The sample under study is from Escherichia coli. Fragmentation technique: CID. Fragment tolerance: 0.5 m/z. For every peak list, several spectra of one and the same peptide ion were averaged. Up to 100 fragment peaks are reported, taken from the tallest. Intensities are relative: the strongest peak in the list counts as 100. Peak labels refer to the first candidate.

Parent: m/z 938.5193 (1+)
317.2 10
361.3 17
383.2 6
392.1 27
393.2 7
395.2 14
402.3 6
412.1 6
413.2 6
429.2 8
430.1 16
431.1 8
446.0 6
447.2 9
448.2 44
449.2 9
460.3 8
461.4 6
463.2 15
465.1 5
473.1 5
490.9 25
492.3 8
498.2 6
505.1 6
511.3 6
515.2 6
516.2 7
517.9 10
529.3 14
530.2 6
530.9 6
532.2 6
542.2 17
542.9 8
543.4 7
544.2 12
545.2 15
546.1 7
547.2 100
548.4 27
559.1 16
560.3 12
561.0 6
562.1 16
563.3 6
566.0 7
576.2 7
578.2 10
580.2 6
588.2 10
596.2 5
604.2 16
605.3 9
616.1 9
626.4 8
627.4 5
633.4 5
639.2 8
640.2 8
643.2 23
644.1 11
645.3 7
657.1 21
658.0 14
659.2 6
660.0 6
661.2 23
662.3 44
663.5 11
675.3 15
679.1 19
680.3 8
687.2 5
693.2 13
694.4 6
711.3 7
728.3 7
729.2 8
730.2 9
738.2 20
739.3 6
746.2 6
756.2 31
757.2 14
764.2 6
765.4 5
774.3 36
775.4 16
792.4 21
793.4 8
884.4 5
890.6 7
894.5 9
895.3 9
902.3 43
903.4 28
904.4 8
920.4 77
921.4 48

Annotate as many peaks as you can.
ion	m/z
y4	448.2
y5	547.2
y6	662.3
b3	392.1
b5	578.2
b7	792.4
y4-H2O	430.1
y5-H2O	529.3
b6-H2O	661.2
b7-H2O	774.3
a4	463.2
precursor-H2O	920.4
b3 isotope	393.2
y4 isotope	449.2
y5-H2O isotope	530.2
b7 isotope	793.4

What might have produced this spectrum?
YLDVSTLK - 99%

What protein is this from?
Oligoribonuclease (orn, P0A784), residues 131 to 138.

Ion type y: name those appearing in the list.
y4, y5 and y6.

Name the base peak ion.
The peak at m/z 547.2 comes from y5, that is, the last 5 residues (VSTLK), charge 1+.

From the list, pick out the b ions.
b3, b5 and b7.